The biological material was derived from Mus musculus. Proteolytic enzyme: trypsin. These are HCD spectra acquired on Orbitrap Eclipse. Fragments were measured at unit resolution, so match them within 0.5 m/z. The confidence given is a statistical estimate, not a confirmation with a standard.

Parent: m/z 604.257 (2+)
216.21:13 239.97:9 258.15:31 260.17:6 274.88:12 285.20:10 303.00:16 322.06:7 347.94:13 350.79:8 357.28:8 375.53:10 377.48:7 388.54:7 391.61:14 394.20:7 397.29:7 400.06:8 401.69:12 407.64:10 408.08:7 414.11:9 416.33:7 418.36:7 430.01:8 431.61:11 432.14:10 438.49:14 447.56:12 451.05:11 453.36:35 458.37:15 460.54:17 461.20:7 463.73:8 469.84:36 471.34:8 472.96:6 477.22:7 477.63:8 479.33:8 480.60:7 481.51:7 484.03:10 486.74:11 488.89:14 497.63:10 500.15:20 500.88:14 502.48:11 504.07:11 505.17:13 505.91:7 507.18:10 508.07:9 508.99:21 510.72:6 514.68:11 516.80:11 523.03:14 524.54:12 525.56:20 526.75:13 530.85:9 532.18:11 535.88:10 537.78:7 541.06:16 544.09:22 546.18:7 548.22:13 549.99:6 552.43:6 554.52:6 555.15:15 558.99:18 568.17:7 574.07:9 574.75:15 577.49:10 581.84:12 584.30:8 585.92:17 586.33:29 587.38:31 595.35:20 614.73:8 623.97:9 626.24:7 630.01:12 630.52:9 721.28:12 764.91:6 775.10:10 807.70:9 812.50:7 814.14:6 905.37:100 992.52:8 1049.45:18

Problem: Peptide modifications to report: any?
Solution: Negative.

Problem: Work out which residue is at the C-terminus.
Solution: K (lysine).

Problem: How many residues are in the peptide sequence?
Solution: A total of 12 residues.

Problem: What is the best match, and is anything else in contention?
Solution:
1. SAGSPSSDQDEK - confident, 99%

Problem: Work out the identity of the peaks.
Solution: y6 = 721.28; y8 = 905.37; y8++ = 453.36; y9 = 992.52; y10 = 1049.45; b3 = 216.21; b4 = 303.00; b5 = 400.06; y2-H2O = 258.15; b4-H2O = 285.20; prec-H2O++ = 595.35